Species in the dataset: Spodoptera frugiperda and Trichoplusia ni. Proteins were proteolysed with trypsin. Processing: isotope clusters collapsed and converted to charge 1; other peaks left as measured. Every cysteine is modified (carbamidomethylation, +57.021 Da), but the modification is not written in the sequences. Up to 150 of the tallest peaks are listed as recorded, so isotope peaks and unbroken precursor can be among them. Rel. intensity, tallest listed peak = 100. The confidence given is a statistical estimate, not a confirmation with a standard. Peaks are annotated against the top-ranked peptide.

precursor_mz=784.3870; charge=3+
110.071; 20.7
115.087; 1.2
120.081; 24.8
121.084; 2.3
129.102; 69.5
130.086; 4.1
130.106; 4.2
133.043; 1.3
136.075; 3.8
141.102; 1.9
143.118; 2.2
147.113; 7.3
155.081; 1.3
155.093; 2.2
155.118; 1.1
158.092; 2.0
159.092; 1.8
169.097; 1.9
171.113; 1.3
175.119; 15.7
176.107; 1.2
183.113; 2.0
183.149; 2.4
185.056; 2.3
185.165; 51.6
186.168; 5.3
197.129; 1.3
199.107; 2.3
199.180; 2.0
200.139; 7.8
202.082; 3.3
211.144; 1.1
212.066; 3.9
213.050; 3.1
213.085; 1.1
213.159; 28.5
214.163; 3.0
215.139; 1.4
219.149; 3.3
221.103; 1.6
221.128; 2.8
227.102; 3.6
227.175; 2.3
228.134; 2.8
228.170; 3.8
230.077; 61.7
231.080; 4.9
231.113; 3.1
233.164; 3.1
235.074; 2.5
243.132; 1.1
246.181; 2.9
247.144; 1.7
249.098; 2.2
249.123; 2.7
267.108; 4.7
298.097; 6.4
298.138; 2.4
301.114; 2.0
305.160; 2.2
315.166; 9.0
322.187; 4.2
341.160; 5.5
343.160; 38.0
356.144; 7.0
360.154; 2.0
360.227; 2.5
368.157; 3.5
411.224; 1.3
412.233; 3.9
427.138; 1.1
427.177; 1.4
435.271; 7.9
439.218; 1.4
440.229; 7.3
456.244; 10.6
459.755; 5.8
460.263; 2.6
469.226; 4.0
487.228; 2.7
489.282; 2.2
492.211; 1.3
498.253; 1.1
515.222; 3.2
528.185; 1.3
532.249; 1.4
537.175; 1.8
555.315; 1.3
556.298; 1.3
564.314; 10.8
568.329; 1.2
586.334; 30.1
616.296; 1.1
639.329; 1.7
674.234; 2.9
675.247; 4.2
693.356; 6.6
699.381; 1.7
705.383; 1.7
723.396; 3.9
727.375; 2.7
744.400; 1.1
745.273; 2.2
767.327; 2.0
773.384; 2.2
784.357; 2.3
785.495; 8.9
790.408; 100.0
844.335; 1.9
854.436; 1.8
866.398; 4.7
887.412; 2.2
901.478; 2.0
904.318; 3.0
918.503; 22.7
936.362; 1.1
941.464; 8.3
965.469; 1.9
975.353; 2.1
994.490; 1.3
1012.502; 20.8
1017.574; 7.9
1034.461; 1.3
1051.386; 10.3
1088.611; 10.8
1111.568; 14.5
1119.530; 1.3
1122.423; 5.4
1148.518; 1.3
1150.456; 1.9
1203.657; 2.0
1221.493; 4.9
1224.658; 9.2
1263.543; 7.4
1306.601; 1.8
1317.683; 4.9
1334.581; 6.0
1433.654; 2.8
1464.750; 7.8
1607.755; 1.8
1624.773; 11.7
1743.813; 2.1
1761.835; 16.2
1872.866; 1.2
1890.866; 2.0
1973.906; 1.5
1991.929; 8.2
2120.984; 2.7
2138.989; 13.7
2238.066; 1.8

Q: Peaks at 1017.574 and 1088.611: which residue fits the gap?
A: The residue matching the gap of 71.037 is alanine (A), residue mass 71.037.

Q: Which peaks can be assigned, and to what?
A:
  175.119 y1 +R
  322.187 y2 +F
  435.271 y3 +I
  564.314 y4 +E
  693.356 y5 +E
  790.408 y6 +P
  918.503 y7 +K
  459.755 y7^2+
  1017.574 y8 +V
  1088.611 y9 +A
  1317.683 y11 +ND
  1464.750 y12 +F
  1624.773 y13 +C
  1761.835 y14 +H
  1890.866 y15 +E
  1991.929 y16 +T
  2138.989 y17 +F
  2238.066 y18 +V
  1119.530 y18^2+
  213.159 b2 +IV
  360.227 b3 +F
  727.375 b6 +TEH
  887.412 b7 +C
  1148.518 b9 +FN
  1263.543 b10 +D
  1334.581 b11 +A
  1433.654 b12 +V
  158.092 y1-NH3
  305.160 y2-NH3
  773.384 y6-NH3
  901.478 y7-NH3
  1607.755 y13-NH3
  1743.813 y14-H2O
  1872.866 y15-H2O
  1973.906 y16-H2O
  2120.984 y17-H2O
  185.165 a2
  699.381 a6
  143.118 int. AV-CO
  171.113 int. AV
  199.107 int. PE-CO
  202.082 int. ND-CO
  215.139 int. EI-CO
  219.149 int. VF-CO
  221.128 int. FT-CO
  227.102 int. PE
  228.170 int. VK
  230.077 int. ND
  231.113 int. FT-H2O
  243.132 int. EI
  247.144 int. VF
  249.098 int. EH-H2O
  249.123 int. FT
  267.108 int. EH
  298.097 int. HC
  301.114 int. NDA
  356.144 int. PEE
  368.157 int. TEH
  427.138 int. EHC
  469.226 int. PEEI
  515.222 int. FTEH
  528.185 int. TEHC
  537.175 int. CFND
  616.296 int. PEEIF
  110.071 H immonium
  120.081 F immonium
  133.043 C(cam) immonium
  121.084 F immonium 13C
  186.168 a2 13C
  214.163 b2 13C
  231.080 int. ND 13C

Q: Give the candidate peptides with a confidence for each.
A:
1. IVFTEHCFNDAVKPEEIFR [0.99]